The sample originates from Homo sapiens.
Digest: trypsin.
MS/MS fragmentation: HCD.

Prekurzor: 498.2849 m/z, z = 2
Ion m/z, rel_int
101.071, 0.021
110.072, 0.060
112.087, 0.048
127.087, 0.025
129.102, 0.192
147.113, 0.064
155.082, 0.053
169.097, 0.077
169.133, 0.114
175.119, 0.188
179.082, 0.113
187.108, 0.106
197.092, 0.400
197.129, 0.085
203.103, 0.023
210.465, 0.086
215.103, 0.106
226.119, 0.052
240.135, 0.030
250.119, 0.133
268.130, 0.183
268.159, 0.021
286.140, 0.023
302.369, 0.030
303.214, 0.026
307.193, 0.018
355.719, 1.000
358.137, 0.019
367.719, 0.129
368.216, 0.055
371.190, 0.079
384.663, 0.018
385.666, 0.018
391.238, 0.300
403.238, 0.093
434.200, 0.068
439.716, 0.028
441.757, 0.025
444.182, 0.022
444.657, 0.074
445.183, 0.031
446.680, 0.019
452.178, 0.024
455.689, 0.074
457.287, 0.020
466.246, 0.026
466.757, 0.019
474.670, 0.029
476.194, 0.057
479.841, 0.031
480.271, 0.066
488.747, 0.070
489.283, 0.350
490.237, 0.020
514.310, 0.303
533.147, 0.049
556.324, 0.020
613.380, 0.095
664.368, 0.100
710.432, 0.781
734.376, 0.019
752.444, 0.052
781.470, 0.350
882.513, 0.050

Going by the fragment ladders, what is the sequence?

For the precursor at m/z 498.2849 in charge state 2+, the neutral mass is 994.555 Da.

The y series is read from the C-terminus and starts from water plus a proton (19.018):
y1 175.119: +156.101 = R
y2 303.214: +128.095 = K
y4 457.287: +154.073 = tentatively G + P, order unknown
y5 514.310: +57.023 = G
y6 613.380: +99.070 = V
y7 710.432: +97.052 = P
y8 781.470: +71.038 = A
y9 882.513: +101.043 = T
Mass difference, last y ion to MH+: 113.05 = A with the terminal +42.01

b ladder (N-terminus first), start = proton (1.007):
b2 215.103: +214.096 = tentatively D + V, order unknown
b3 286.140: +71.037 = A

Combined: [Acetyl]-ATAPVG(154.073 Da)KR. These steps give only the mass of each gap.

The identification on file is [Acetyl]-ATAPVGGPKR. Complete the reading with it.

The gap of 154.073 is GP, calculated 154.074.
Peptide mass: 994.556 Da (calculated).

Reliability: 99%
Identified fragments: 175.119 (y1 +R), 303.214 (y2 +K), 457.287 (y4 +GP), 514.310 (y5 +G), 613.380 (y6 +V), 307.193 (y6^2+), 710.432 (y7 +P), 355.719 (y7^2+), 781.470 (y8 +A), 391.238 (y8^2+), 882.513 (y9 +T), 215.103 (b2 +[Acetyl]-AT), 286.140 (b3 +A), 197.092 (b2-H2O), 268.130 (b3-H2O), 187.108 (a2), 489.283 (parent-H2O^2+), 127.087 (internal-GP-CO), 155.082 (internal-GP), 169.097 (internal-AP), 169.133 (internal-PV-CO), 197.129 (internal-PV), 112.087 (immonium R-NH3)